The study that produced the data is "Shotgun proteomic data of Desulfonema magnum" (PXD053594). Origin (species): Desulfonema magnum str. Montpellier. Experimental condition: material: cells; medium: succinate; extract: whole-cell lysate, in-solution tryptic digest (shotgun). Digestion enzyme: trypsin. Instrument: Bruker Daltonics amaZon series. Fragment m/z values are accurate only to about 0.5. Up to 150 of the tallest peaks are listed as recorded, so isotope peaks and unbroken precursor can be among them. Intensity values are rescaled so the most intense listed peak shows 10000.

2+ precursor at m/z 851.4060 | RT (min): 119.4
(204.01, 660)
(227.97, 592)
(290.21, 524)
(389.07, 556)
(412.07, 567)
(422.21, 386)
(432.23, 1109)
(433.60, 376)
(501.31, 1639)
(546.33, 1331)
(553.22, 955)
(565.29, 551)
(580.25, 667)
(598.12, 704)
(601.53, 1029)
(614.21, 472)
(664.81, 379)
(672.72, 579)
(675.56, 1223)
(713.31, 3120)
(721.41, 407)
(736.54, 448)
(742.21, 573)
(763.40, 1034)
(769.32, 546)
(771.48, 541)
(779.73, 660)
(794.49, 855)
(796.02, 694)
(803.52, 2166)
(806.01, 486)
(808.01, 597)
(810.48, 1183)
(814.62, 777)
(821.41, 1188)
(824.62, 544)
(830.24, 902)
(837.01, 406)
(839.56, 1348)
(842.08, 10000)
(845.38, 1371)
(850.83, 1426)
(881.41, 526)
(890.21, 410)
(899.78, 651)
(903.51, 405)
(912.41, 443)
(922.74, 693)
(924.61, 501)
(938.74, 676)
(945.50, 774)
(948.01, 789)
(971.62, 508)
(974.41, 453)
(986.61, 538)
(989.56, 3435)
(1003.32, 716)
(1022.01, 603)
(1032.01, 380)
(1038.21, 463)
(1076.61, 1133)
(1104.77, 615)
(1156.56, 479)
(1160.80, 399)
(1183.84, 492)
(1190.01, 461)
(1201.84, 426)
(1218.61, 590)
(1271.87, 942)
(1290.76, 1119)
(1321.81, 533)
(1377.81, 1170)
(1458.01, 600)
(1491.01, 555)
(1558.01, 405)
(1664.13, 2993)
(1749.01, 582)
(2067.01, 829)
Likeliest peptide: PNISWDSVQENWVK (99%)
Formula: C77H112N20O24
Calculated monoisotopic mass: 1700.8158 Da
Error: -10.8 ppm
Protein: DUF4242 (dnm_073450, A0A975BTC4)
Protein positions: 14-27
Taxon: Desulfonema magnum
Neutral mass: 1700.797 Da
Cleavage: one end was not made by the enzyme
Order taken from the database: P1-I3, S7-V8, W12-K14
Fragment ions:
842.08 → prec-18(2+)
989.56 → y8
713.31 → b6
803.52 → y6
546.33 → y4
675.56 → y5
1377.81 → y11
1290.76 → y10
432.23 → y3
553.22 → y9(2+)
580.25 → b5-18
1104.77 → y9
881.41 → b8-18
971.62 → y8-18
1156.56 → b10